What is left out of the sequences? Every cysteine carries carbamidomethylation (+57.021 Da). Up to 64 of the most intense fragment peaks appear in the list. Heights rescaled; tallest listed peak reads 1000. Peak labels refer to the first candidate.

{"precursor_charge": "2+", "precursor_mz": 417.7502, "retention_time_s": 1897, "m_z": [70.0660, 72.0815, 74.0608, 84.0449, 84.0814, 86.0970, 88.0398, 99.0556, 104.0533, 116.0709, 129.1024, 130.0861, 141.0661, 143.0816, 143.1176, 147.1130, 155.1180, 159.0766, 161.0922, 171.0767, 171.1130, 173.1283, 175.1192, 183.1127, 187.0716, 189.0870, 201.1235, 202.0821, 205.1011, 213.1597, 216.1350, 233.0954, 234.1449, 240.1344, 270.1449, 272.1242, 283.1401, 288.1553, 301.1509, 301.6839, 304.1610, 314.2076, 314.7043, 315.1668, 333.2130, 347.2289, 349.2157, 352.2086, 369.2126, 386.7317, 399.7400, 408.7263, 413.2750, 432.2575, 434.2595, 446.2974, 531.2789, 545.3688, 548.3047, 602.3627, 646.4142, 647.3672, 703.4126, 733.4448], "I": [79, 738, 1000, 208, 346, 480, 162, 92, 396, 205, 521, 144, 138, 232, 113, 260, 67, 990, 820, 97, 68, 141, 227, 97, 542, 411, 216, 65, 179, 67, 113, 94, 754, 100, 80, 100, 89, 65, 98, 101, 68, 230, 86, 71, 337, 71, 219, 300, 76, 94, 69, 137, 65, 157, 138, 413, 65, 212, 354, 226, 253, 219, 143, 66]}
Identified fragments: y1 = 147.1130 | y2 = 234.1449 | y3 = 333.2130 | y4 = 446.2974 | y5 = 545.3688 | y6 = 646.4142 | y7 = 733.4448 | b2 = 189.0870 | y1-H2O = 129.1024 | y1-NH3 = 130.0861 | y2-H2O = 216.1350 | y6-H2O²⁺ = 314.7043 | b2-H2O = 171.0767 | b3-H2O = 272.1242 | a1 = 74.0608 | a2 = 161.0922 | internal-TV-CO = 173.1283 | internal-TV-H2O = 183.1127 | internal-TV = 201.1235 | internal-VI = 213.1597 | internal-STV-H2O = 270.1449 | internal-STV = 288.1553 | internal-TVI = 314.2076 | internal-TVIV = 413.2750 | immonium V = 72.0815 | immonium K-NH3 = 84.0814 | immonium L/I = 86.0970
Sequences that fit:
#1 TSTVIVSK [99%]
Modified residues: none; Calculated mass: 833.4858 Da; Error: +0.0 ppm; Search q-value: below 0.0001; Source protein: Xanthine phosphoribosyltransferase (xpt, Q99WJ1); Protein positions: 104-111; Protein's organism: Staphylococcus aureus; Residues whose order the peaks leave open: none

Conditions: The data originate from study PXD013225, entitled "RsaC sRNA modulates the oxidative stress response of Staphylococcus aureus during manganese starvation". The material is from Staphylococcus aureus. Recorded for this sample: material: cytoplasmic proteins; method: label-free nanoLC-MS/MS. Digested with trypsin.